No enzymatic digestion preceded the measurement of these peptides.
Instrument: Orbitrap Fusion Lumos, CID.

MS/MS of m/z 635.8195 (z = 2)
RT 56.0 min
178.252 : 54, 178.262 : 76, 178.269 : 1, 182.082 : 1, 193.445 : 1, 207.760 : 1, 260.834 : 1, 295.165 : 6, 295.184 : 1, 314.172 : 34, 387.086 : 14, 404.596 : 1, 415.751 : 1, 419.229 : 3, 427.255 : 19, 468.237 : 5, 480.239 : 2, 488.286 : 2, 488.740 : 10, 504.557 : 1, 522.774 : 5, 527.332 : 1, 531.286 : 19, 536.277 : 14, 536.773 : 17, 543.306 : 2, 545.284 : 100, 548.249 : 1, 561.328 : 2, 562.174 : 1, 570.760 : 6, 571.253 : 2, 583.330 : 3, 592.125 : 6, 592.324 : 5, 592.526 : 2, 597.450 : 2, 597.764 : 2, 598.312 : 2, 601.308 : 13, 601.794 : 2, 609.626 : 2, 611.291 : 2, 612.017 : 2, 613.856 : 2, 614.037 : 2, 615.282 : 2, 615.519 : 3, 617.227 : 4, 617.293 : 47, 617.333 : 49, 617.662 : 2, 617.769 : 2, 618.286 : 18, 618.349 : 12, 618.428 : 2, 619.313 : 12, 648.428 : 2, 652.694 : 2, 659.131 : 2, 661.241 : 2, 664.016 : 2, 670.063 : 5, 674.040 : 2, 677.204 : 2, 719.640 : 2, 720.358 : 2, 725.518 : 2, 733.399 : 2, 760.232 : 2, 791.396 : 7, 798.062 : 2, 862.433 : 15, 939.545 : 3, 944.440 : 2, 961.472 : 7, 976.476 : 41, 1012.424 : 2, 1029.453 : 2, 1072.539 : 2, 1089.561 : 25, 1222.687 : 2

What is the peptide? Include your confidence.
  KLFSDEAANIY [99%]

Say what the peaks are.
182.082	y1
295.165	y2
488.740	b9^2
536.277	b10-H2O^2
536.773	b10-NH3^2
545.284	b10^2
720.358	b6
791.396	b7
862.433	b8
976.476	b9
1012.424	y9-NH3
1029.453	y9
1072.539	b10-NH3
1089.561	b10

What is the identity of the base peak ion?
The ion at m/z 545.284 is b10^2, corresponding to the first 10 residues (KLFSDEAANI), charge 2+.